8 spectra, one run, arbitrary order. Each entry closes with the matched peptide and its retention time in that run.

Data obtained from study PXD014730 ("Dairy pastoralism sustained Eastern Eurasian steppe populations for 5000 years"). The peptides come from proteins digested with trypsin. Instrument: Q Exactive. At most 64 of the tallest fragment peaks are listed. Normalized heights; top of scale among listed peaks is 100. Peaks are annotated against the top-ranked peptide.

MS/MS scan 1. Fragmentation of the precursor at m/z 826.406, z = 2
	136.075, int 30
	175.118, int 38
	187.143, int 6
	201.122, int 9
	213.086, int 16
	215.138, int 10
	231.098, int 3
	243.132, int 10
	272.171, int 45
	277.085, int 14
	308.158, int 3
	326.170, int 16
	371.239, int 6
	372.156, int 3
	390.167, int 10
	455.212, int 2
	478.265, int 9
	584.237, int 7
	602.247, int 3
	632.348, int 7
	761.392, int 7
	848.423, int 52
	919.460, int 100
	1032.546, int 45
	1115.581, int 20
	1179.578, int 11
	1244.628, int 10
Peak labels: 175.118: y1 +R, 272.171: y2 +P, 371.239: y3 +V, 632.348: y5 +NF, 761.392: y6 +E, 848.423: y7 +S, 919.460: y8 +A, 1032.546: y9 +I, 1179.578: y10 +M[+15.9949], 231.098: b2 +ET, 1115.581: y10-CH4SO, 1244.628: y11-CH4SO, 213.086: b2-H2O, 326.170: b3-H2O, 455.212: b4-H2O, 602.247: b5-H2O, 187.143: int(TL-CO), 215.138: int(TL), 243.132: int(LE), 277.085: int(EM[+15.9949]), 372.156: int(LEM[+15.9949]-H2O), 390.167: int(LEM[+15.9949])
Best match: ETLEM[+15.9949]IASENFVPR - 0.99
Eluted at 71.1 min

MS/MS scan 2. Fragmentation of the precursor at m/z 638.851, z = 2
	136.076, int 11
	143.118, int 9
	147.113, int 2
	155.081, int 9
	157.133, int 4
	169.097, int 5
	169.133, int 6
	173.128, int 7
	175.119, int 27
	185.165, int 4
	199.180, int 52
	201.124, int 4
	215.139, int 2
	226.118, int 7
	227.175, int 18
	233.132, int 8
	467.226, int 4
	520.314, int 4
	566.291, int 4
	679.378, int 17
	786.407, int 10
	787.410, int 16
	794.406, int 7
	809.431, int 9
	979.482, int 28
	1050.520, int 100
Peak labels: 175.119: y1 +R, 467.226: y3 +YE, 566.291: y4 +V, 679.378: y5 +L, 794.406: y6 +D, 979.482: y9 +GGA, 1050.520: y10 +A, 227.175: b2 +II, 199.180: a2, 136.076: imm(Y)
Best match: IIAGGADLVYER - 0.99
Eluted at 53.3 min

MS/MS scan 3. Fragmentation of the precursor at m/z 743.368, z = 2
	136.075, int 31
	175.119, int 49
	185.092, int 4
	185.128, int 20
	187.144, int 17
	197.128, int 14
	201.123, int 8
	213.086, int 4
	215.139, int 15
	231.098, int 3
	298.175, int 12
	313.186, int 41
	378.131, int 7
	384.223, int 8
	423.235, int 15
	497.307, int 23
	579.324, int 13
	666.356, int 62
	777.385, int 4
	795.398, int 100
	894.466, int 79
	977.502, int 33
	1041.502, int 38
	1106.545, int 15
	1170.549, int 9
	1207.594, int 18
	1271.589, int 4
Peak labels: 175.119: y1 +R, 423.235: y3 +FT, 579.324: y5 +GV, 666.356: y6 +S, 795.398: y7 +E, 894.466: y8 +V, 1041.502: y9 +M[+15.9949], 1170.549: y10 +E, 1271.589: y11 +T, 215.139: b2 +LT, 777.385: y7-H2O, 977.502: y9-CH4SO, 1106.545: y10-CH4SO, 1207.594: y11-CH4SO, 197.128: b2-H2O, 298.175: b3-H2O, 187.144: a2, 213.086: int(TE-H2O), 231.098: int(TE), 378.131: int(TEM[+15.9949])
Best match: LTTEM[+15.9949]VESGVFTR - 0.99
Eluted at 53.4 min

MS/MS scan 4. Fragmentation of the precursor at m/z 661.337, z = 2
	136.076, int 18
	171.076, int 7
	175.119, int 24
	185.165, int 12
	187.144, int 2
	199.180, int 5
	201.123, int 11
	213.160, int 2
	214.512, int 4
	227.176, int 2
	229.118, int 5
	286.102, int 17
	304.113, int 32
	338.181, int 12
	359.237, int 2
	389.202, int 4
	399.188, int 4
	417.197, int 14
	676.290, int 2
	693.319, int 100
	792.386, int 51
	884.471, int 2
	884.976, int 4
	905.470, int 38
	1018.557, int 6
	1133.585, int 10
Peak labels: 175.119: y1 +R, 338.181: y2 +Y, 693.319: y5 +PEE, 792.386: y6 +V, 905.470: y7 +L, 1018.557: y8 +L, 1133.585: y9 +D, 304.113: b3 +STD, 417.197: b4 +L, 676.290: y5-NH3, 171.076: b2-H2O, 286.102: b3-H2O, 399.188: b4-H2O, 389.202: a4, 185.165: int(LV-CO), 199.180: int(LL-CO), 201.123: int(DL-CO), 213.160: int(LV), 227.176: int(LL), 229.118: int(DL), 136.076: imm(Y)
Best match: STDLLVPEEYR - 0.99
Eluted at 57.7 min

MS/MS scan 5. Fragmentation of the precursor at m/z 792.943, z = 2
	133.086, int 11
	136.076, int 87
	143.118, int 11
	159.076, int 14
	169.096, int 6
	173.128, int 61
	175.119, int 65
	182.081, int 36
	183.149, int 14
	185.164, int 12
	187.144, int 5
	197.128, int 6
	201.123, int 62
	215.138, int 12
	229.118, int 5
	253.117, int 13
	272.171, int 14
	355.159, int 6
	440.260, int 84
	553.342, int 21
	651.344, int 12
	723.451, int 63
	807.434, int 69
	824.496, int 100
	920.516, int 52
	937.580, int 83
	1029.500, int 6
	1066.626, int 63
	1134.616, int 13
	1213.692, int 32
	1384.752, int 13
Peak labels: 175.119: y1 +R, 272.171: y2 +P, 440.260: y4 +PA, 553.342: y5 +L, 723.451: y7 +GL, 824.496: y8 +T, 937.580: y9 +L, 1066.626: y10 +E, 1213.692: y11 +F, 1384.752: y13 +GN, 201.123: b2 +SL, 355.159: b4-NH3, 173.128: a2, 159.076: int(TG), 169.096: int(PA), 187.144: int(LT-CO), 197.128: int(LT-H2O), 215.138: int(LT)
Best match: SLGNFELTGLLPAPR - 0.99
Eluted at 88.2 min

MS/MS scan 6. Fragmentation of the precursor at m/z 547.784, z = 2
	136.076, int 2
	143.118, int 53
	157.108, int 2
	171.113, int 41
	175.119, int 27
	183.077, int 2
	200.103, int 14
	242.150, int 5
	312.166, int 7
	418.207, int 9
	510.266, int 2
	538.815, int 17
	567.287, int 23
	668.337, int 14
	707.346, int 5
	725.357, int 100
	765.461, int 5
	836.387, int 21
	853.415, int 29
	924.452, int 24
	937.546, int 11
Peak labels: 175.119: y1 +R, 510.266: y4 +SFT, 567.287: y5 +G, 668.337: y6 +T, 725.357: y7 +G, 853.415: y8 +Q, 924.452: y9 +A, 171.113: b2 +GL, 242.150: b3 +A, 157.108: y1-H2O, 707.346: y7-H2O, 836.387: y8-NH3, 418.207: y8-H2O^2+, 143.118: a2, 200.103: int(AQ)
Best match: GLAQGTGSFTR - 0.99
Eluted at 35.6 min

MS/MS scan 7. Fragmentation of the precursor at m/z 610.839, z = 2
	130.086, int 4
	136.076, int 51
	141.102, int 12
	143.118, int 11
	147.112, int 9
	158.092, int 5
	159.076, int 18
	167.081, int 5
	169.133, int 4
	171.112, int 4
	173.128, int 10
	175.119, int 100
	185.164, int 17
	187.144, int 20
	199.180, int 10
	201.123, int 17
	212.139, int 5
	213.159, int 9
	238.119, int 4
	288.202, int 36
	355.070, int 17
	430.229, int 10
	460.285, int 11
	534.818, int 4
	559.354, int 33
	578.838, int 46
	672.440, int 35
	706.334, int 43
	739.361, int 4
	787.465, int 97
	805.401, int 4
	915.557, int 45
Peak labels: 175.119: y1 +R, 288.202: y2 +I, 460.285: y4 +TA, 559.354: y5 +V, 672.440: y6 +I, 787.465: y7 +D, 915.557: y8 +K, 159.076: b2 +SA, 158.092: y1-NH3, 578.838: precursor-CH4SO^2+, 173.128: int(VT-CO), 185.164: int(IV-CO), 201.123: int(VT), 213.159: int(IV)
Best match: SAM[+15.9949]KDIVTAIR - 0.99
Eluted at 38.4 min

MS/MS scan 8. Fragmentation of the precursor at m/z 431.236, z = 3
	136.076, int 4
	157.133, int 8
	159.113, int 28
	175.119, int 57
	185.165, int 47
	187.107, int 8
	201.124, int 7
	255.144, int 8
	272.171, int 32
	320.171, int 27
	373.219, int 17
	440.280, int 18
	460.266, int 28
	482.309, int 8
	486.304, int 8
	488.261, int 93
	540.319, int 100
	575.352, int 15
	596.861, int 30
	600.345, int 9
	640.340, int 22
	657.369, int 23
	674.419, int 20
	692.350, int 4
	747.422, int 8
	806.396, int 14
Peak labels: 175.119: y1 +R, 272.171: y2 +P, 373.219: y3 +T, 486.304: y4 +L, 600.345: y5 +N, 657.369: y6 +G, 320.171: b2 +RY, 488.261: b4 +PA, 692.350: b6 +FG, 806.396: b7 +N, 255.144: y2-NH3, 640.340: y6-NH3, 460.266: a4, 136.076: imm(Y)
Best match: RYPAFGNLTPR - 0.99
Eluted at 49.7 min